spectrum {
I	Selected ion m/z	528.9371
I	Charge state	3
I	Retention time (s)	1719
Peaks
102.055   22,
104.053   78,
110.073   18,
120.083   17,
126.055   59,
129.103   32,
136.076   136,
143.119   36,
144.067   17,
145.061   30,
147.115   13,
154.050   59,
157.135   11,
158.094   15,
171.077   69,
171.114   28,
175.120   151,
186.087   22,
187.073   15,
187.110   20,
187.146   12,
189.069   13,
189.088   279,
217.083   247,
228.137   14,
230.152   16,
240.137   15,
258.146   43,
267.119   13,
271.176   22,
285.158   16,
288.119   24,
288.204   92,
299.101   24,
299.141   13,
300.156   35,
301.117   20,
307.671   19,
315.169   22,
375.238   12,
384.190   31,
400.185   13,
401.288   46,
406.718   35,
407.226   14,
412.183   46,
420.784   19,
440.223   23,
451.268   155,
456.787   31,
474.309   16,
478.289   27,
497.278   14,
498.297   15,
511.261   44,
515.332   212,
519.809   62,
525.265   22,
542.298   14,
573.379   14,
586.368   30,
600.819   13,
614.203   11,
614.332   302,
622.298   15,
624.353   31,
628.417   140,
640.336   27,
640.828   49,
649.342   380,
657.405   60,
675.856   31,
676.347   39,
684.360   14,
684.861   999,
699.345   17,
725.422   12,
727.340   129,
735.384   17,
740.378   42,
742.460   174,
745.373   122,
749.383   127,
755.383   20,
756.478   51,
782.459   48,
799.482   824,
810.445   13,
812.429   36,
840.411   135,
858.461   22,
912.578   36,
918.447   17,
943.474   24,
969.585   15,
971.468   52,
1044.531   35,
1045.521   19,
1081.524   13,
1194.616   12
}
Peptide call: SEAPRGELMYYLR - 99%
Calculated monoisotopic mass: 1583.7766 Da
Intensity explained: 54%
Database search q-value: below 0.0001
Protein match: Carbon monoxide-induced hydrogenase CooH, putative (DVU_2291, Q729Q8)
Position in protein: 303-315
Organism: Nitratidesulfovibrio vulgaris
Observed mass: 1583.789 Da
Residues whose order the peaks leave open: G6-E7
Ions assigned:
imm(E)	102.06
imm(M)	104.05
imm(Y)	136.08
y1-NH3	158.09
y1	175.12
a2	189.09
b2	217.08
y2-NH3	271.18
b3	288.12
y2	288.20
y4²⁺	307.67
YYL internal	440.22
y3	451.27
y9²⁺	600.82
y4	614.33
y10-H2O²⁺	640.34
y10-NH3²⁺	640.83
y10²⁺	649.34
y11-H2O²⁺	675.86
y11-NH3²⁺	676.35
y11²⁺	684.86
a7	699.35
b7	727.34
y12-H2O²⁺	740.38
y5	745.37
y12²⁺	749.38
y6	858.46
a9	943.47
b9	971.47
y8	1044.53
Probably mixed in: DAIVAGIGLAR (2+), giving b2 187.07, b3 300.16, y6 586.37, y7 657.41, y8 756.48

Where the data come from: Species in the dataset: Nitratidesulfovibrio vulgaris str. Hildenborough and Methanococcus maripaludis S2. Experimental condition: material: whole cells; medium: CCMA medium, anaerobic, 37 °C; time: stationary phase. The protease here was trypsin. The instrument was Orbitrap Exploris 480, and the fragmentation method was HCD.